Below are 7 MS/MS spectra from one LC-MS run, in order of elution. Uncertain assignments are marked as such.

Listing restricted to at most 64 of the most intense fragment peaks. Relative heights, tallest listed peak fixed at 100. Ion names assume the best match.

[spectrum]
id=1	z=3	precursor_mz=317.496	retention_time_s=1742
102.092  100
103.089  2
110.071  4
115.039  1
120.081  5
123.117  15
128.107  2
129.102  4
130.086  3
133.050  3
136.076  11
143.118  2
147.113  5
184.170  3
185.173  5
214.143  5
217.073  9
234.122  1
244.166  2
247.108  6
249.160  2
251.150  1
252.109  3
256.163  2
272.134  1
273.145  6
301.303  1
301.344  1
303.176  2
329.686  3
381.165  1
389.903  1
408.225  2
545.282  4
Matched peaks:
147.113: y1
408.225: y3
545.282: y4
273.145: y4^2
329.686: y5^2
272.134: b4^2
129.102: y1-H2O
130.086: y1-NH3
110.071: imm H
120.081: imm F
136.076: imm Y
Interpretation: EYIHNFK
Reliability: 75%
Runners-up: n/a
Neutral mass: 949.466 Da

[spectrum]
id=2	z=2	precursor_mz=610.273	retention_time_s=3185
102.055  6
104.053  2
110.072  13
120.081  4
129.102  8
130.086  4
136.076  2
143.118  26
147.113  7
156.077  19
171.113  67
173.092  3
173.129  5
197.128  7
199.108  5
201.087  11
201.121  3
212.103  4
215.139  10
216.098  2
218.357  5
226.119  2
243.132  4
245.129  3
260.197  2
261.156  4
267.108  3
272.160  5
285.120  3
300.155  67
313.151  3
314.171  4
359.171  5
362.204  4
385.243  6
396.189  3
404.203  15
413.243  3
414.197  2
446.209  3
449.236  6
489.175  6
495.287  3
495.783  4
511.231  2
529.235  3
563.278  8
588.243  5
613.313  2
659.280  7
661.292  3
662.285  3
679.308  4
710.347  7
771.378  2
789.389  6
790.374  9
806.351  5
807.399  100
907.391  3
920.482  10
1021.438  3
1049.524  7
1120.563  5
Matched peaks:
156.077: y1
285.120: y2
489.175: y4
588.243: y5
659.280: y6
806.351: y7
907.391: y8
1021.438: y9
199.108: b2
313.151: b3
414.197: b4
267.108: y2-H2O
396.189: b4-H2O
171.113: a2
102.055: imm E
110.072: imm H
120.081: imm F
Interpretation: TPNTFAVCTEH
Reliability: 99%
Runners-up: n/a
Modified residues: none; Calculated monoisotopic mass: 1218.5339 Da; Share of listed intensity explained: 27%; Neutral mass: 1218.531 Da

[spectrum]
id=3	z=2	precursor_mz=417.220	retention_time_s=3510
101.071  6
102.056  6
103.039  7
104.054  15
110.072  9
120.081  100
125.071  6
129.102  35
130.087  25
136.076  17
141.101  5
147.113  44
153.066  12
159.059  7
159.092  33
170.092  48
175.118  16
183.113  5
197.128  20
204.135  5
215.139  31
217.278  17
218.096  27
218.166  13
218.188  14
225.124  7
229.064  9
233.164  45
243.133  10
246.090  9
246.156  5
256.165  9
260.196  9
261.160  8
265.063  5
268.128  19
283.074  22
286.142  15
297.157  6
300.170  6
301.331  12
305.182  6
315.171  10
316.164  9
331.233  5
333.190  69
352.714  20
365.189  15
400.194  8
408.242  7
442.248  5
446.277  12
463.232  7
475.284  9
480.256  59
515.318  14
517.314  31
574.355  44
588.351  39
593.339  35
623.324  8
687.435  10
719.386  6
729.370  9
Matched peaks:
147.113: y1
333.190: y2
446.277: y3
517.314: y4
588.351: y5
719.386: y6
246.090: b2
129.102: y1-H2O
130.087: y1-NH3
316.164: y2-NH3
229.064: b2-NH3
218.096: a2
256.165: internal-AAL
442.248: internal-AALW
104.054: imm M
159.092: imm W
Interpretation: NMAALWK
Reliability: 99%
Runners-up: n/a
Modified residues: none; Calculated monoisotopic mass: 832.4265 Da; Share of listed intensity explained: 33%; Neutral mass: 832.425 Da

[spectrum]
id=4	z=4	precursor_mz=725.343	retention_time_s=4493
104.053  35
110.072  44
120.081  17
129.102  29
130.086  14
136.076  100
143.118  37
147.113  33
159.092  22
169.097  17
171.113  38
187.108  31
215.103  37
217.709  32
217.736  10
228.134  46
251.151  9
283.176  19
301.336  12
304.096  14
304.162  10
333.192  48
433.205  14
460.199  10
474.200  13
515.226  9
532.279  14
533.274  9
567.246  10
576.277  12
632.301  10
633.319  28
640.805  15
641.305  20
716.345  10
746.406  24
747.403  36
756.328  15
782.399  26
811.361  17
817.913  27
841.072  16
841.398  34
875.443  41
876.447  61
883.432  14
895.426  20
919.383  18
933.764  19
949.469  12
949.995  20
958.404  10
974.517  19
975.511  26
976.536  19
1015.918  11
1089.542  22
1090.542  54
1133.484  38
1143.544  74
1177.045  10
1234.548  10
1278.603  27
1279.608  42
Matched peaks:
147.113: y1
333.192: y2
576.277: y4
1143.544: y9
640.805: y10^2
782.399: y13^2
817.913: y14^2
883.432: y15^2
841.072: y22^3
895.426: y23^3
933.764: y24^3
215.103: b2
1133.484: b10
567.246: b10^2
129.102: y1-H2O
130.086: y1-NH3
187.108: a2
143.118: internal-AV-CO
171.113: internal-AV
228.134: internal-NL
251.151: internal-IH
304.096: internal-GDM
104.053: imm M
110.072: imm H
136.076: imm Y
159.092: imm W
641.305: y10^2+i
Interpretation: VDYPRNESGDMAAVIHPNLQDQDWK
Reliability: 90%
Runners-up: n/a
Modified residues: none; Calculated monoisotopic mass: 2897.3403 Da; Share of listed intensity explained: 52%; Neutral mass: 2897.343 Da

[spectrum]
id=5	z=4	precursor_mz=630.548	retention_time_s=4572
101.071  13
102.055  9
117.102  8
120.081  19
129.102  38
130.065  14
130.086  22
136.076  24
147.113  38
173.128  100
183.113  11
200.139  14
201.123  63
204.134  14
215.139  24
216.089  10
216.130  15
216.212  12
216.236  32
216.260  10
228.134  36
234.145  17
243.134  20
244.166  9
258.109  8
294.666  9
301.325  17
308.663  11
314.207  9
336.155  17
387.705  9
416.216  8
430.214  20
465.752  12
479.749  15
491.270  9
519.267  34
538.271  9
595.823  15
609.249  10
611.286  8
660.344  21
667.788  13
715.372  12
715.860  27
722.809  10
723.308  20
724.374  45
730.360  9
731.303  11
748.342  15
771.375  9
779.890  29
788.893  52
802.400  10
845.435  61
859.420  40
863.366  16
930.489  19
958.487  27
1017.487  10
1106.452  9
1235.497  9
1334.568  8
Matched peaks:
147.113: y1
611.286: y5
748.342: y6
863.366: y7
1106.452: y9
1235.497: y10
1334.568: y11
667.788: y11^2
519.267: b4
308.663: b5^2
802.400: b6
859.420: b7
430.214: b7^2
958.487: b8
479.749: b8^2
129.102: y1-H2O
130.086: y1-NH3
609.249: y10-H2O^2
722.809: y12-H2O^2
723.308: y12-NH3^2
491.270: a4
930.489: a8
101.071: imm Q
102.055: imm E
120.081: imm F
136.076: imm Y
Interpretation: ARQYPWGVVQVENEN(deam)HCDFVK
Reliability: 90%
Runners-up: ARQYPWGVVQVEN(deam)ENHCDFVK (10%)
Modified residues: deamidation on N15; Calculated monoisotopic mass: 2518.1699 Da; Share of listed intensity explained: 36%; Neutral mass: 2518.163 Da

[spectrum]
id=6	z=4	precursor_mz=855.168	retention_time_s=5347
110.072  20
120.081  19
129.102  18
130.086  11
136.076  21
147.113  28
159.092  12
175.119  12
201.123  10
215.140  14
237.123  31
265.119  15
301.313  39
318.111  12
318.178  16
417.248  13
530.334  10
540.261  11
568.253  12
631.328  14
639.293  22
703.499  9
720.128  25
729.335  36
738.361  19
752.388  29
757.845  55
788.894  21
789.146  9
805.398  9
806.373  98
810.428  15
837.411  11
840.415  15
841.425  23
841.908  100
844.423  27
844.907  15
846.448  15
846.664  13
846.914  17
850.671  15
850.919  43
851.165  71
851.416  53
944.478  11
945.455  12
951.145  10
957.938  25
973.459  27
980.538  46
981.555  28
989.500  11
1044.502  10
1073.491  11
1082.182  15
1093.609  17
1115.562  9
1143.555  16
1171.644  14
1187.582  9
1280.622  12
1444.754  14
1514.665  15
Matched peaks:
175.119: y1
1444.754: y15
318.111: b3
568.253: b5
639.293: b6
738.361: b7
729.335: b13^2
1514.665: b14
757.845: b14^2
806.373: b15^2
237.123: y5-H2O^2
846.914: b16-H2O^2
540.261: a5
850.671: precursor-NH3^4
110.072: imm H
120.081: imm F
136.076: imm Y
850.919: precursor-NH3^4+i
851.165: precursor-NH3^4+2i
851.416: precursor-NH3^4+3i
Interpretation: MADLHAVPRGMYDGPVFDLTTTPKGGTPAGSTR at M+1
Reliability: 90%
Runners-up: n/a
Modified residues: none; Calculated monoisotopic mass: 3415.6653 Da; Share of listed intensity explained: 42%; Neutral mass: 3416.643 Da (M+1 peak)

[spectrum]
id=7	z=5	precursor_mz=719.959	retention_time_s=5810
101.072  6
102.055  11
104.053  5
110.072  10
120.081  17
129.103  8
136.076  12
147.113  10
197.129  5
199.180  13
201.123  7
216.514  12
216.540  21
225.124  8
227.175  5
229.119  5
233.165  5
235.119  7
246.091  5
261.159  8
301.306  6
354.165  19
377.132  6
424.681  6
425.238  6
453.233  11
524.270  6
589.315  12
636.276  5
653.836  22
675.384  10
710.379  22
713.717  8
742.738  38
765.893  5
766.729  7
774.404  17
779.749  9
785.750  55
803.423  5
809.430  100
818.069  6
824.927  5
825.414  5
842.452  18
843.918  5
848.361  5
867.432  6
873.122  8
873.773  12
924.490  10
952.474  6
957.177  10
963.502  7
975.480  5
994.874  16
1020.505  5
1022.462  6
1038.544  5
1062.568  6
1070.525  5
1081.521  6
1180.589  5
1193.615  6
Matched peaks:
589.315: y10^2
653.836: y11^2
710.379: y12^2
774.404: y13^2
824.927: y14^2
1070.525: y18^2
873.122: y22^3
235.119: b2
636.276: b6
765.893: y13-NH3^2
848.361: b8-H2O
424.681: b8-H2O^2
843.918: b15-H2O^2
101.072: imm Q
102.055: imm E
110.072: imm H
120.081: imm F
Interpretation: HPN(deam)GTQETILLNHTFNETQIEWFRAGSALNR
Reliability: 80%
Runners-up: n/a
Neutral mass: 3594.759 Da

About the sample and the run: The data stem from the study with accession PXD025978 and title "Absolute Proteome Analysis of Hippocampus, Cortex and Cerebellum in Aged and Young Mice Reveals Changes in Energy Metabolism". The sample material stems from Mus musculus. Recorded for this sample: strain: C57BL/10J; extract: SDS lysate, MED FASP LysC and trypsin digest. Proteolytic enzyme: trypsin. Recorded with HCD fragmentation (instrument: Q Exactive HF).